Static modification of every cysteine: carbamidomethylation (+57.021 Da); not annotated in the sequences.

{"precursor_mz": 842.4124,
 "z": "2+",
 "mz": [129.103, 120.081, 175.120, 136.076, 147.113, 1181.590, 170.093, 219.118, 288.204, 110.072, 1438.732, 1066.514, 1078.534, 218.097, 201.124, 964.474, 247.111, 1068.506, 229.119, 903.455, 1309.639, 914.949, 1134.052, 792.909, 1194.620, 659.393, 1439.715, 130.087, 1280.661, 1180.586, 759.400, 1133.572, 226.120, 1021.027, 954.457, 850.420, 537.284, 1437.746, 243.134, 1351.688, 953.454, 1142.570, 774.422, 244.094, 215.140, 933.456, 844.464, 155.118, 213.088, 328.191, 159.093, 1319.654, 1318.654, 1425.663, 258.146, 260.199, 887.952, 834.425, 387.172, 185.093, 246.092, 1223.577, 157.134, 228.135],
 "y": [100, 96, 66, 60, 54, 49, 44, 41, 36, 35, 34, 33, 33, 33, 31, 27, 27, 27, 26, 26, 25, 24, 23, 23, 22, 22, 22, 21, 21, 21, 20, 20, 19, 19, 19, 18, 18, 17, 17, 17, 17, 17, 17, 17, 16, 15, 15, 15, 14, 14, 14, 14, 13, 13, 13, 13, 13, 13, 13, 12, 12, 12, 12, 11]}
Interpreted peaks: 120.081 [F immonium]; 175.120 [y1]; 219.118 [a2]; 247.111 [b2]; 1180.586 [y10]; 954.457 [y8 M+1]; 537.284 [y4]; 953.454 [y8]; 387.172 [b4-H2O]
Call: M[Oxidation]VSAVLNGMLDQSFR (strong, 90%)
Mass error: -1.0 ppm
Matched intensity: 20%
Backbone bonds with an ion: 5 of 14
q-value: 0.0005
Protein: DNA-dependent protein kinase catalytic subunit (PRKDC, P78527)
Protein positions: 1592-1606
Neutral mass: 1682.810 Da

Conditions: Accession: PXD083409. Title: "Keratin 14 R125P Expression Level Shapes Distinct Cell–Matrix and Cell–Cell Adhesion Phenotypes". This one is from Homo sapiens. Peptides were generated by digestion with trypsin. The mass spectrometer was Q Exactive HF.